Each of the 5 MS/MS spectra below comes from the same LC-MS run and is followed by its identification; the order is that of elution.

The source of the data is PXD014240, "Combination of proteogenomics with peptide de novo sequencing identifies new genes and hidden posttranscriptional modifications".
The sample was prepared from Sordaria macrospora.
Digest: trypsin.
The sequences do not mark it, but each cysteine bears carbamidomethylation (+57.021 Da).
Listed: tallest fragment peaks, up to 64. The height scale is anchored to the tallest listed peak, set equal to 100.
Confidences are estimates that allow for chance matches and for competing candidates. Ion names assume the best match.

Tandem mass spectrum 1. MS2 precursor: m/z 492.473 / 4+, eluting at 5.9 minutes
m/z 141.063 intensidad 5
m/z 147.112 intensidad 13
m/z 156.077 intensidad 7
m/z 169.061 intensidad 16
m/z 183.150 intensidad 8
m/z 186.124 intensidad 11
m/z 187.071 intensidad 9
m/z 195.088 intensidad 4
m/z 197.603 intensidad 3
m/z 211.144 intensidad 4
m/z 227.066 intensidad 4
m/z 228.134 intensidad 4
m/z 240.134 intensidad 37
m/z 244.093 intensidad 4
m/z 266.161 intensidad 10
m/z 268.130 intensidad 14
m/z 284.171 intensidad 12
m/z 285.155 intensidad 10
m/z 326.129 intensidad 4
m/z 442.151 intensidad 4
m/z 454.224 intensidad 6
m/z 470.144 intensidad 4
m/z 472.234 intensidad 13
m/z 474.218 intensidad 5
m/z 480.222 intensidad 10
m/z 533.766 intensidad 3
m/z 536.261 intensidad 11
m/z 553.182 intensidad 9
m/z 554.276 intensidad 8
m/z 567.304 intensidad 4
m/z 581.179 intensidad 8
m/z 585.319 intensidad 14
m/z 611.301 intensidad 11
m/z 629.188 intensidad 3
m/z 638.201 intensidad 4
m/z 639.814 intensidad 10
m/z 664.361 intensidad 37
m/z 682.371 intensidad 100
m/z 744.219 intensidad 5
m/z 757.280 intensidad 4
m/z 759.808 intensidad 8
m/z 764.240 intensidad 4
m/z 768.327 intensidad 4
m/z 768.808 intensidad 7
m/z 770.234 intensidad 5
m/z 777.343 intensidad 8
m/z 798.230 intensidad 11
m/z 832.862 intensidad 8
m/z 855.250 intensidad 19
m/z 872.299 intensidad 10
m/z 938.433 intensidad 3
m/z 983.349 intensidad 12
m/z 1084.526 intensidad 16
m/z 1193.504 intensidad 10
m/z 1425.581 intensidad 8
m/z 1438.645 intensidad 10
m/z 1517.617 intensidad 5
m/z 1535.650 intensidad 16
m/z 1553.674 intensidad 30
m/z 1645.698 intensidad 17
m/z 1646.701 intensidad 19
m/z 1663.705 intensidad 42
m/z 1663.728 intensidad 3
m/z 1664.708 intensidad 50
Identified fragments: y1 +K at 147.112 | y2 +H at 284.171 | y4 +GM at 472.234 | y5 +L at 585.319 | y6 +P at 682.371 | y11++ at 611.301 | y12++ +G at 639.814 | y13 +C at 1438.645 | y13+++ at 480.222 | y14 +D at 1553.674 | y14++ at 777.343 | b2 +EG at 187.071 | y2-H2O at 266.161 | y4-H2O at 454.224 | y15-H2O at 1663.728 | y15-NH3 at 1664.708 | y15-NH3++ at 832.862 | b2-H2O at 169.061 | b3-H2O at 268.130 | b15-NH3 at 1535.650 | b15-NH3++ at 768.327 | PL-CO internal at 183.150 | GK internal at 186.124 | GH internal at 195.088 | PL internal at 211.144 | VQ internal at 228.134 | QD internal at 244.093 | GVQ internal at 285.155 | GMH internal at 326.129 | DCGH internal at 470.144 | PLGMH internal at 536.261
Proposed peptide: EGVQDCGHGCGKPLGMHK
Posterior probability: 99%
Matched intensity: 55% | Cleavages seen: 10 of 17

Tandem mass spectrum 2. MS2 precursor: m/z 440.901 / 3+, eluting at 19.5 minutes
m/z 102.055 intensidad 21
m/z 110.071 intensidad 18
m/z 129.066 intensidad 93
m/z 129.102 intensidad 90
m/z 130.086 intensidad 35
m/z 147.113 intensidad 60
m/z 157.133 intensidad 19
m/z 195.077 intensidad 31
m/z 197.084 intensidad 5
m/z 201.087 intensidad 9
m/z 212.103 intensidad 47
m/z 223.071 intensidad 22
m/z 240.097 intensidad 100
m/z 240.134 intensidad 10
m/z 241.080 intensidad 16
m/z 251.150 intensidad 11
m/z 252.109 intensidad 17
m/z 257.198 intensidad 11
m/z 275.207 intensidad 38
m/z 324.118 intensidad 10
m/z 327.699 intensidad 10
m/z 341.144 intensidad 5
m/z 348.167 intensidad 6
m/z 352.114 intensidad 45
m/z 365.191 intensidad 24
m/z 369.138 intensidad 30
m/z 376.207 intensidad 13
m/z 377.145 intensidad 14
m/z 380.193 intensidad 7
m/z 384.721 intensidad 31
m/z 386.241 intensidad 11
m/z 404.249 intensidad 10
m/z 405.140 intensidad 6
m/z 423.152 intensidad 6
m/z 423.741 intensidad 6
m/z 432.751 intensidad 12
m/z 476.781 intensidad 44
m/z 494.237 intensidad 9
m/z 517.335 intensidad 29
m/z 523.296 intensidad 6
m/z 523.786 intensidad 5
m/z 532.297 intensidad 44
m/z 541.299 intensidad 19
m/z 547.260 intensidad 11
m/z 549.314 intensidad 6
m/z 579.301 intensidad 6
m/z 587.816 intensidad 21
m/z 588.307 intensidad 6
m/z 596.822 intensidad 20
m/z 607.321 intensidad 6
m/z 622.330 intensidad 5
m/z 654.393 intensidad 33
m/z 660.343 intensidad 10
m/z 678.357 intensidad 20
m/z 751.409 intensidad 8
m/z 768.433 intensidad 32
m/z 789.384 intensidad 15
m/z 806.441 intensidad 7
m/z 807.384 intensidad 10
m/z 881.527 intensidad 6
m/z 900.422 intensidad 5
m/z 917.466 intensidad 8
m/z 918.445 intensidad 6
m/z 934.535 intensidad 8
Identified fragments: y1 +K at 147.113 | y2 +K at 275.207 | y3 +E at 404.249 | y4 +L at 517.335 | y5 +H at 654.393 | y5++ at 327.699 | y6 +N at 768.433 | y6++ at 384.721 | y8++ +AL at 476.781 | y9++ +E at 541.299 | b2 +[Gln->pyro-Glu]-QQ at 240.097 | b3 +E at 369.138 | y1-H2O at 129.102 | y1-NH3 at 130.086 | y2-H2O at 257.198 | y3-H2O at 386.241 | y6-NH3 at 751.409 | y6-NH3++ at 376.207 | y7-NH3++ at 432.751 | y9-H2O++ at 532.297 | y10-NH3++ at 596.822 | b2-NH3 at 223.071 | b3-NH3 at 352.114 | b4-NH3 at 423.152 | b8-NH3 at 900.422 | a2 at 212.103 | a3 at 341.144 | EA internal at 201.087 | HL internal at 251.150 | NH internal at 252.109 | LNH internal at 365.191 | HLE internal at 380.193 | NHLE internal at 494.237 | imm E at 102.055 | imm H at 110.071
Proposed peptide: [Gln->pyro-Glu]-QQEALNHLEKK
Posterior probability: 99%
Matched intensity: 71% | Cleavages seen: 8 of 10

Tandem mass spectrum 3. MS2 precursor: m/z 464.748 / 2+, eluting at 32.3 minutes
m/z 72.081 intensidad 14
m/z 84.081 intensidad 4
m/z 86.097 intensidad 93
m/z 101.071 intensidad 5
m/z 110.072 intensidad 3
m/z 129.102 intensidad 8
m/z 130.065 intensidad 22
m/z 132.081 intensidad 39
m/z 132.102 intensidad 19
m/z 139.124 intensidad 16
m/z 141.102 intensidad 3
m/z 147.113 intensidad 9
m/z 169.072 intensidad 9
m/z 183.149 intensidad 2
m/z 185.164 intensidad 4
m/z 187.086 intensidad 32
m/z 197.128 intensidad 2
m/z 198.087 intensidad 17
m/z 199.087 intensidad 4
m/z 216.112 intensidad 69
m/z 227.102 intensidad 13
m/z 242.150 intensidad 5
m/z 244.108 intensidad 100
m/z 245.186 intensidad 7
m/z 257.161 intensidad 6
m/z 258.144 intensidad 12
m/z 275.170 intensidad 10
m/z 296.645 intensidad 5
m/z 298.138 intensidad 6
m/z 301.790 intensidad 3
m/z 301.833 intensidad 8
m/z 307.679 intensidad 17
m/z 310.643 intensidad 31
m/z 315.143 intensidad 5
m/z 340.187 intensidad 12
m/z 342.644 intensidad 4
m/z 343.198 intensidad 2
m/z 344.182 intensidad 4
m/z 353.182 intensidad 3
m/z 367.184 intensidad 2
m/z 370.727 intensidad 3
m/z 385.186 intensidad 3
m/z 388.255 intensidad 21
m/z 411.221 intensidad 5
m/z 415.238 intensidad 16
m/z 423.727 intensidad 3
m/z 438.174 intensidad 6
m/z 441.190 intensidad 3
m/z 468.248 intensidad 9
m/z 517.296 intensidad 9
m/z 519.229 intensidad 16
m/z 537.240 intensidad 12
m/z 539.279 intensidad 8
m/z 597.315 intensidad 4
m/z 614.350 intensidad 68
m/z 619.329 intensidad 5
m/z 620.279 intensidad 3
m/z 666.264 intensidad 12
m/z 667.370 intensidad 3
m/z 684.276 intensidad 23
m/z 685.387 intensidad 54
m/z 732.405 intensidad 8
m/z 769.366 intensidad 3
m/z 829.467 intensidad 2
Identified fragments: y1 +K at 147.113 | y2 +Q at 275.170 | y3 +L at 388.255 | y4 +E at 517.296 | y5 +P at 614.350 | y5++ at 307.679 | y6 +A at 685.387 | y6++ at 343.198 | b2 +GW at 244.108 | b3 +A at 315.143 | y1-H2O at 129.102 | y2-H2O at 257.161 | y2-NH3 at 258.144 | y6-H2O at 667.370 | a2 at 216.112 | PE internal at 227.102 | LQ internal at 242.150 | APE internal at 298.138 | PEL internal at 340.187 | APEL internal at 411.221 | PELQ internal at 468.248 | imm K-NH3 at 84.081 | imm L/I at 86.097 | imm Q at 101.071
Proposed peptide: GWAPELQK
Posterior probability: 99%
Matched intensity: 59% | Cleavages seen: 6 of 7

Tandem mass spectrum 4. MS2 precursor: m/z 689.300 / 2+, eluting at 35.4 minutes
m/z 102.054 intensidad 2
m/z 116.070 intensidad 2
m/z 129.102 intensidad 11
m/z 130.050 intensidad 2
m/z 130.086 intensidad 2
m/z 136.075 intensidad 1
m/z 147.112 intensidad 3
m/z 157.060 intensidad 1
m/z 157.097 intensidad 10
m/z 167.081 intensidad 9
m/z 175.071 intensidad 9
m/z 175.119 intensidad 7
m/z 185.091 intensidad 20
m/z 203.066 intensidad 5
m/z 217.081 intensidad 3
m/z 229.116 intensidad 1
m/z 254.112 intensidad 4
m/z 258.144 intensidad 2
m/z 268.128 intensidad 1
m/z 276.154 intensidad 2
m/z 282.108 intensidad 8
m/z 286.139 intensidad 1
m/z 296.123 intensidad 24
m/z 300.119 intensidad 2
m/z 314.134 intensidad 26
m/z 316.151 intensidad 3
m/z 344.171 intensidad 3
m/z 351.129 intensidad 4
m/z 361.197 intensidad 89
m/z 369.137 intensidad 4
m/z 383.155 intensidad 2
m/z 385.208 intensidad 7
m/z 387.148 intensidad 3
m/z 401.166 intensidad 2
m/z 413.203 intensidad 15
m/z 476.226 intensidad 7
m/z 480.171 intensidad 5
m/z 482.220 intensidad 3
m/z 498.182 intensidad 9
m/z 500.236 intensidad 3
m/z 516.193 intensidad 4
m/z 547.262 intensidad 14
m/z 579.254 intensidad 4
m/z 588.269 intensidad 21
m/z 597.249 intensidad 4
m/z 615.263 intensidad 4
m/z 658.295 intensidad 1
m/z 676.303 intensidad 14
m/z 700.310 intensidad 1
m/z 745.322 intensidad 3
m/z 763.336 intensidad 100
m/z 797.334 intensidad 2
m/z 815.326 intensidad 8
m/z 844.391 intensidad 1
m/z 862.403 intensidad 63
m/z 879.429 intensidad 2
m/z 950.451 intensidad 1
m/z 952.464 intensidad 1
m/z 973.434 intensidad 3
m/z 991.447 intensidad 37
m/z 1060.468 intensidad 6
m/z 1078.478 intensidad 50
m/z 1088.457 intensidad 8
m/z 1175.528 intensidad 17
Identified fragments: y1 +R at 175.119 | y2 +W at 361.197 | y3 +D at 476.226 | y4 +A at 547.262 | y5 +E at 676.303 | y6 +S at 763.336 | y7 +V at 862.403 | y8 +E at 991.447 | y9 +S at 1078.478 | y10 +P at 1175.528 | y10++ at 588.269 | b2 +DS at 203.066 | b3 +P at 300.119 | b4 +S at 387.148 | b5 +E at 516.193 | b6 +V at 615.263 | y2-NH3 at 344.171 | y5-H2O at 658.295 | y6-H2O at 745.322 | y7-H2O at 844.391 | y8-H2O at 973.434 | y9-H2O at 1060.468 | b3-H2O at 282.108 | b4-H2O at 369.137 | b5-H2O at 498.182 | b6-H2O at 597.249 | a2 at 175.071 | SP-CO internal at 157.097 | SP-H2O internal at 167.081 | SP internal at 185.091 | SE internal at 217.081 | EV internal at 229.116 | PSE-H2O internal at 296.123 | PSE internal at 314.134 | SEV internal at 316.151 | SPSE internal at 401.166 | PSEV internal at 413.203 | PSEVS internal at 500.236 | imm E at 102.054
Proposed peptide: DSPSEVSEADWR
Posterior probability: 99%
Matched intensity: 88% | Cleavages seen: 10 of 11

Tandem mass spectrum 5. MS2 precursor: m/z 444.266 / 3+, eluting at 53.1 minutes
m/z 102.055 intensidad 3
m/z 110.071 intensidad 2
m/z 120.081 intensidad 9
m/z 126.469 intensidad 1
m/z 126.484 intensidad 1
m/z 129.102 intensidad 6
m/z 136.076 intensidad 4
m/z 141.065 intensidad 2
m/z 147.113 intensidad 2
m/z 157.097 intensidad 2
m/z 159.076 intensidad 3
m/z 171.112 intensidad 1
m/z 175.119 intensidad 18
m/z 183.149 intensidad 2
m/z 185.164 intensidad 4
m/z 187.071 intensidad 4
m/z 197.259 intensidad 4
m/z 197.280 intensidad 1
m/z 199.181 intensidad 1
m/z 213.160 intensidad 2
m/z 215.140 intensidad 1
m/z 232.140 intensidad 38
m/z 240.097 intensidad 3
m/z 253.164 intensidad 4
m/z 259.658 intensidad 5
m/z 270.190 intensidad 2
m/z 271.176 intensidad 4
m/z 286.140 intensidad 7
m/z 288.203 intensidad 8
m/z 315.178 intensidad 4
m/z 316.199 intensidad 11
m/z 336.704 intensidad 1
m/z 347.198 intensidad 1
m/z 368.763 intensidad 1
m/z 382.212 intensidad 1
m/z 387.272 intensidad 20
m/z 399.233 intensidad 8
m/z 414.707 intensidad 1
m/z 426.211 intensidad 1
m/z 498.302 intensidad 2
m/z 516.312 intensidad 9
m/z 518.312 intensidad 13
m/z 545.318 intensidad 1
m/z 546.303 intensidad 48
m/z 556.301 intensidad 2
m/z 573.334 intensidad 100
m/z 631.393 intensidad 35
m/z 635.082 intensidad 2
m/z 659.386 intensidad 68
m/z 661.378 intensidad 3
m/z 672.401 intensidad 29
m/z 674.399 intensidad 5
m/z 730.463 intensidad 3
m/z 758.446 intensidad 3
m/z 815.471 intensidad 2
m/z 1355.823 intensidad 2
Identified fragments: y1 +R at 175.119 | y2 +L at 288.203 | y3 +V at 387.272 | y4 +E at 516.312 | y5 +G at 573.334 | y6 +V at 672.401 | y6++ at 336.704 | b2 +LR at 270.190 | b3 +E at 399.233 | b4 +F at 546.303 | b5 +I at 659.386 | b6 +V at 758.446 | b7 +G at 815.471 | y2-NH3 at 271.176 | y4-H2O at 498.302 | y5-NH3 at 556.301 | b2-NH3 at 253.164 | b3-NH3 at 382.212 | a5 at 631.393 | a6 at 730.463 | VG-CO internal at 129.102 | VG internal at 157.097 | GE-CO internal at 159.076 | IV-CO internal at 185.164 | GE internal at 187.071 | IV internal at 213.160 | VGE internal at 286.140 | imm E at 102.055 | imm F at 120.081
Proposed peptide: LREFIVGEVLR
Posterior probability: 99%
Matched intensity: 78% | Cleavages seen: 9 of 10